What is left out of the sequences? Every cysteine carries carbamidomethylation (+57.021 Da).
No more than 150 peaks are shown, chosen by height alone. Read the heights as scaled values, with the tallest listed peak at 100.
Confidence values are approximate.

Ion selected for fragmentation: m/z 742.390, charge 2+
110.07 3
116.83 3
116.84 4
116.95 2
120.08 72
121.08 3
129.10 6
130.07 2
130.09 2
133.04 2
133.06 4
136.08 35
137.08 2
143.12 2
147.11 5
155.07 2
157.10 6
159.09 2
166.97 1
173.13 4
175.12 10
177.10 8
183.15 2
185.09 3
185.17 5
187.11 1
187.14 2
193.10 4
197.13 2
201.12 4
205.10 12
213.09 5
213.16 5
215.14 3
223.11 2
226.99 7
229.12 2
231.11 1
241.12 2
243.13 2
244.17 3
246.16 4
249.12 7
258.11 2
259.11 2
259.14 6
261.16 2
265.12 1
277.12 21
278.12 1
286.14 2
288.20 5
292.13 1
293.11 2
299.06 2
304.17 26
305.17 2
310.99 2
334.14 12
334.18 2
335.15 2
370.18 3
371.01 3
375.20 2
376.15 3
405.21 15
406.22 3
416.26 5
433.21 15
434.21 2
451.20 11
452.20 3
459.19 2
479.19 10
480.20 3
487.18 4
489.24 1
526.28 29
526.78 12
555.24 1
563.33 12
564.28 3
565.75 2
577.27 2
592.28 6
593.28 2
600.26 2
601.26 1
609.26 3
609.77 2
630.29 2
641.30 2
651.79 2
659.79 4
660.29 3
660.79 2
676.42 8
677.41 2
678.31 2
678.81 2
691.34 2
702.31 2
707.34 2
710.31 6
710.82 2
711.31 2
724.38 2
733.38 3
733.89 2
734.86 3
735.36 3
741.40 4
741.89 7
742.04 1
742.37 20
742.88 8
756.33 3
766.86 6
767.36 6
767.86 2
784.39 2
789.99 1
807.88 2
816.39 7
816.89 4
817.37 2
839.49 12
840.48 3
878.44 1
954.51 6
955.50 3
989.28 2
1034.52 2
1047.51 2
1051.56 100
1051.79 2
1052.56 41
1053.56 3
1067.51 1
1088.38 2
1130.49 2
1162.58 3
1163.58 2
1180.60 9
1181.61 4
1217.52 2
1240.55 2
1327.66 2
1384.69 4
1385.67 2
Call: VGFQ[Deamidated]PDYLFQLR 0.99
Calculated mass: 1482.7507 Da; Cleavages seen: 11 of 11; From protein: Probable clathrin heavy chain 1 (chc-1, P34574); Taxon: Caenorhabditis elegans
Fragment ions: 175.12 -> y_1, 288.20 -> y_2, 416.26 -> y_3, 563.33 -> y_4, 676.42 -> y_5, 839.49 -> y_6, 954.51 -> y_7, 1051.56 -> y_8, 526.28 -> y_8++, 1180.60 -> y_9, 1327.66 -> y_10, 1384.69 -> y_11, 157.10 -> b_2, 304.17 -> b_3, 433.21 -> b_4, 129.10 -> a_2, 405.21 -> a_4, 733.38 -> precursor-H2O++, 177.10 -> int. GF-CO, 185.09 -> int. PD-CO, 205.10 -> int. GF, 213.09 -> int. PD, 249.12 -> int. FQ[Deamidated]-CO, 261.16 -> int. LF, 277.12 -> int. FQ[Deamidated], 334.14 -> int. GFQ[Deamidated], 376.15 -> int. PDY, 489.24 -> int. PDYL, 120.08 -> F immonium, 136.08 -> Y immonium, 121.08 -> F immonium isotope, 137.08 -> Y immonium isotope, 278.12 -> int. FQ[Deamidated] isotope, 305.17 -> b_3 isotope, 335.15 -> int. GFQ[Deamidated] isotope, 406.22 -> a_4 isotope, 434.21 -> b_4 isotope, 526.78 -> y_8++ isotope, 1052.56 -> y_8 isotope, 1053.56 -> y_8 2nd isotope, 1181.61 -> y_9 isotope

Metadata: Derived from Caenorhabditis elegans. Proteotranscriptomics study combining RNA sequencing with mass spectrometry proteomics and machine learning quality control to improve gene annotations across many nematode species. Protein extracts from each species were separated by SDS-PAGE and each lane was cut into eight gel slices, which were measured separately. Recorded for this sample: fraction: gel slice 7. Digestion of the proteins employed trypsin. Fragmentation was carried out by HCD, with Q Exactive as the instrument.